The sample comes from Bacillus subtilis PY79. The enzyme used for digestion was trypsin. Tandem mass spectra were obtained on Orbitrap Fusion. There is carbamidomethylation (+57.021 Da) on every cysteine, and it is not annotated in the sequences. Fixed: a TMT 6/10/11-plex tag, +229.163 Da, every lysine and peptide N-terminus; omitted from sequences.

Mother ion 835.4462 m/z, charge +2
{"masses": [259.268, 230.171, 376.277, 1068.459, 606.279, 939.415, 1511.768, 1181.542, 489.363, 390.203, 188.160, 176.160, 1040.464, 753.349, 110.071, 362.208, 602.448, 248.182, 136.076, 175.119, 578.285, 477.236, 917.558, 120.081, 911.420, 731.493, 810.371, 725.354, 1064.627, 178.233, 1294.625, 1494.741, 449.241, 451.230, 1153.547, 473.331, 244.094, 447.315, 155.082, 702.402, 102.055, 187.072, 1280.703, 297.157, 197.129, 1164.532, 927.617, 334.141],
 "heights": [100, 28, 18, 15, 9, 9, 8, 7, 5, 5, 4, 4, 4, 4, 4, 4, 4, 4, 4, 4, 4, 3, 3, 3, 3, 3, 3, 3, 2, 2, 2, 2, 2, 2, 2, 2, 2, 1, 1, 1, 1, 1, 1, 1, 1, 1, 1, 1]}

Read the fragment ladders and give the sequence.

Taking the precursor at m/z 835.4462 with its charge of 2+, we get a neutral mass of 1668.878 Da.

The y series is read from the C-terminus and starts from water plus a proton (19.018):
y1 376.277: +357.259 = K(+229.16)
y2 489.363: +113.086 = L/I
y3 602.448: +113.085 = L/I
y4 731.493: +129.045 = E
y(n) 917.558: +186.065 = possibly W, or A + D, or E + G (order not shown)
y(n) 1064.627: +147.069 = F
y(n) 1280.703: +216.076 = possibly D + T, or E + S (order not shown)
Mass difference, last y ion to MH+: 389.18 = C(+57.02) with the terminal +229.16

b ions in order from the N-terminus, measured from a proton (1.007):
b1 390.203: +389.196 = C(+57.02) with the terminal +229.16
b2 477.236: +87.033 = S
b3 606.279: +129.043 = E
b4 753.349: +147.070 = F
b5 810.371: +57.022 = G
b6 939.415: +129.044 = E
b7 1068.459: +129.044 = E
b8 1181.542: +113.083 = L/I
b9 1294.625: +113.083 = L/I
MH+ minus water minus the last b ion: 357.25 = K(+229.16)

CSEFGEELIK is the matched peptide, and its calculated mass is 1668.880 Da. These steps cannot tell L from I.

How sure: secure, 99%
Ion assignments: {"376.277": "y1", "489.363": "y2", "602.448": "y3", "731.493": "y4", "917.558": "y6", "1064.627": "y7", "1280.703": "y9", "390.203": "b1", "477.236": "b2", "606.279": "b3", "753.349": "b4", "810.371": "b5", "939.415": "b6", "1068.459": "b7", "1181.542": "b8", "1294.625": "b9", "362.208": "a1", "449.241": "a2", "578.285": "a3", "725.354": "a4", "911.420": "a6", "1040.464": "a7", "1153.547": "a8", "334.141": "int(EFG)", "102.055": "E immonium", "120.081": "F immonium", "230.171": "tag ion"}